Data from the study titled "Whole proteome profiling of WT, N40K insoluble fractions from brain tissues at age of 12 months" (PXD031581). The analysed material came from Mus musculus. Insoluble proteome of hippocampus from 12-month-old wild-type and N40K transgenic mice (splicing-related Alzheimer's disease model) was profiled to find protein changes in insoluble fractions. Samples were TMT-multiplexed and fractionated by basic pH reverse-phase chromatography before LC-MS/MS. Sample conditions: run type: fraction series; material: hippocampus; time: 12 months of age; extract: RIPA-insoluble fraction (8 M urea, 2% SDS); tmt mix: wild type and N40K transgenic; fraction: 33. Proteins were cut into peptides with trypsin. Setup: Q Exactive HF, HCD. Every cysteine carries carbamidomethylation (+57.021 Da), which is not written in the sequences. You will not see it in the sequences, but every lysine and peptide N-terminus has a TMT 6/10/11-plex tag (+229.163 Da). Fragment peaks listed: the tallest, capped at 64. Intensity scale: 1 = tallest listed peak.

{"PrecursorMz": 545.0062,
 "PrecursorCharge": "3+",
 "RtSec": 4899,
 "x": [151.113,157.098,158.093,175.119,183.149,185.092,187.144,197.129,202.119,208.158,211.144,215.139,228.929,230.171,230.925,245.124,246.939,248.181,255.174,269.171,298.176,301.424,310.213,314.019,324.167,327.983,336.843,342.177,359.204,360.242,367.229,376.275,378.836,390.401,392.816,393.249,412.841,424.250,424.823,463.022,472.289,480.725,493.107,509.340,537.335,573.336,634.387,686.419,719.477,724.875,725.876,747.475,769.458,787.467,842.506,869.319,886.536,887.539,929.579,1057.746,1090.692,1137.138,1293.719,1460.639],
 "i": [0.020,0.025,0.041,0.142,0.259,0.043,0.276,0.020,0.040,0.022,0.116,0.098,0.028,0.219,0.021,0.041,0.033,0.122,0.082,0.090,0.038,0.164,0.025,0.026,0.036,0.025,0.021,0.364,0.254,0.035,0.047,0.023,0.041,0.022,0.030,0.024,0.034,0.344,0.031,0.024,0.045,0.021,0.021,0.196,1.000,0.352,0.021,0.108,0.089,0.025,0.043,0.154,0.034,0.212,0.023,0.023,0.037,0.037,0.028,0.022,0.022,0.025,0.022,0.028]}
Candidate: HGLPLVTLTLPSR
Posterior probability: 99%
Molecular formula: C72[13C]4H130N19[15N]O19; Theoretical neutral mass: 1631.9926 Da; Mass error: +2.6 ppm; Explained intensity: 80%; Cleavages seen: 11 of 12; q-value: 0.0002; Source protein: Calcium uniporter regulatory subunit MCUb, mitochondrial (Mcub, Q810S1); Residues: 75-87; Species: Mus musculus; Stretches of unproven order: P11-S12
Peak identities: 157.098 is internal-PS-28, 158.093 is y1-17, 175.119 is y1, 183.149 is internal-LP-28, 185.092 is internal-PS, 187.144 is internal-TL-28, 197.129 is internal-TL-18, 211.144 is internal-LP, 215.139 is internal-TL, 230.171 is whole tag, 245.124 is y2-17, 269.171 is b3^2+, 298.176 is internal-LPS, 310.213 is internal-PLV, 342.177 is y3-17, 359.204 is y3, 367.229 is b1, 424.250 is b2, 472.289 is y4, 509.340 is a3, 537.335 is b3, 573.336 is y5, 634.387 is b4, 686.419 is y6, 719.477 is a5, 747.475 is b5, 769.458 is y7-18, 787.467 is y7, 886.536 is y8, 887.539 is y8 13C, 929.579 is b7-18